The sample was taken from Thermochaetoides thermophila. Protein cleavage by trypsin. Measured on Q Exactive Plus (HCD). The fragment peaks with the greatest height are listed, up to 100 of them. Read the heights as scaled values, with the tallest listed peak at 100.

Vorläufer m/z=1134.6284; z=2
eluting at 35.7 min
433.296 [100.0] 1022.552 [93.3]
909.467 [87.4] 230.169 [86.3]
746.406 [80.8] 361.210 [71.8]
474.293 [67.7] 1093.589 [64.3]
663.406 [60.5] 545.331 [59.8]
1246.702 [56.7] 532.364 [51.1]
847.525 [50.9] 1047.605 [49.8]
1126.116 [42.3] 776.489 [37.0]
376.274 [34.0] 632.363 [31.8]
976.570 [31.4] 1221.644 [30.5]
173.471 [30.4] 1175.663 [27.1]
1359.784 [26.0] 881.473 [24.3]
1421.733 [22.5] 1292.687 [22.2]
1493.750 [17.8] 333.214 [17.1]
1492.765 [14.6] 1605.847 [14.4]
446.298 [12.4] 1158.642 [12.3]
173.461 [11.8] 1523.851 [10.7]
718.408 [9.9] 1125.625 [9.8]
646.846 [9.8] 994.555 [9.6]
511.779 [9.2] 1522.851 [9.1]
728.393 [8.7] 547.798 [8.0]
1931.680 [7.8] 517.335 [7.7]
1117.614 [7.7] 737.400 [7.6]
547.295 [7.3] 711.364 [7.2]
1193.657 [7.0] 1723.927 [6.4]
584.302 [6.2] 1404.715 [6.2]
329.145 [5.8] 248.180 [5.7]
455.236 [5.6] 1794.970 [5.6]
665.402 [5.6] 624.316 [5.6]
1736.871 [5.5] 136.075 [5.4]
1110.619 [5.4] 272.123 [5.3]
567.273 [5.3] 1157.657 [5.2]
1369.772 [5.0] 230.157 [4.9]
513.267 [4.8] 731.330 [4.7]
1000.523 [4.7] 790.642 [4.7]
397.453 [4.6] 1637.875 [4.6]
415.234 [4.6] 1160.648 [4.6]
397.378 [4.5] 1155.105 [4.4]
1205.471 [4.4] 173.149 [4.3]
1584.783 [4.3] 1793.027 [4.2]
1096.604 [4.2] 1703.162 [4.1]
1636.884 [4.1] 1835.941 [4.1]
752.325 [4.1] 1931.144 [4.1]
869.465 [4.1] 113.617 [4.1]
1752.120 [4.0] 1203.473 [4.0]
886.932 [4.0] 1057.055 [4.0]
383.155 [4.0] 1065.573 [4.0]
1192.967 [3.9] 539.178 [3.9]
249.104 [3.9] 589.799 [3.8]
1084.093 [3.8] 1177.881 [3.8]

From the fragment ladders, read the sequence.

The neutral mass calculated from the precursor m/z 1134.6284 and charge 2+ is 2267.242 Da.

y series read C-terminus first; origin at water plus a proton (19.018):
y1 376.274: +357.256 = K(+229.16)
y2 433.296: +57.022 = G
y3 532.364: +99.068 = V
y4 663.406: +131.042 = M
y5 776.489: +113.083 = L/I
y6 847.525: +71.036 = A
y7 976.570: +129.045 = E
y8 1047.605: +71.035 = A
y9 1175.663: +128.058 = Q
y10 1246.702: +71.039 = A
y11 1359.784: +113.082 = L/I
y12 1522.851: +163.067 = Y
y13 1636.884: +114.033 = N
y14 1723.927: +87.043 = S
y15 1794.970: +71.043 = A
From the final y ion to the full peptide (MH+): 473.28 = possibly F + P, or L/I + M, after taking off the terminal +229.16

b ions, from the N-terminus, starting at a proton (1.007):
b1 361.210: +360.203 = M with the terminal +229.16
b2 474.293: +113.083 = L/I
b3 545.331: +71.038 = A
b4 632.363: +87.032 = S
b5 746.406: +114.043 = N
b6 909.467: +163.061 = Y
b7 1022.552: +113.085 = L/I
b8 1093.589: +71.037 = A
b9 1221.644: +128.055 = Q
b10 1292.687: +71.043 = A
b11 1421.733: +129.046 = E
b12 1492.765: +71.032 = A
b13 1605.847: +113.082 = L/I
b15 1835.941: +230.094 = possibly E + T, or M + V
Beyond the last b ion, up to the whole peptide (MH+, less water): 414.30 = possibly G + K(+229.16)

Result: (tmt)-MLASNYLAQAEALMVGK(tmt), 2267.242 Da (calculated). The ladders do not distinguish L from I.

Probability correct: 99%
What each peak is: imm Y (136.075), whole tag (230.169), int AEA (272.123), int QAE (329.145), a1 (333.214), b1 (361.210), y1 (376.274), int ALMV (415.234), y2 (433.296), a2 (446.298), b2 (474.293), a3 (517.335), y3 (532.364), b3 (545.331), b4 (632.363), y4 (663.406), a5 (718.408), b5-18 (728.393), b5 (746.406), y5 (776.489), y6 (847.525), a6 (881.473), b6 (909.467), y7 (976.570), a7 (994.555), b7 (1022.552), y8 (1047.605), b8 (1093.589), precursor-18^2+ (1125.625), precursor-17^2+ (1126.116), y9-18 (1157.657), y9-17 (1158.642), y9 (1175.663), a9 (1193.657), b9 (1221.644), y10 (1246.702), b10 (1292.687), y11 (1359.784), b11 (1421.733), b12 (1492.765), y12 (1522.851), y12 13C (1523.851), b13 (1605.847), y13 (1636.884), y13 13C (1637.875), y14 (1723.927), y15 (1794.970), b15 (1835.941)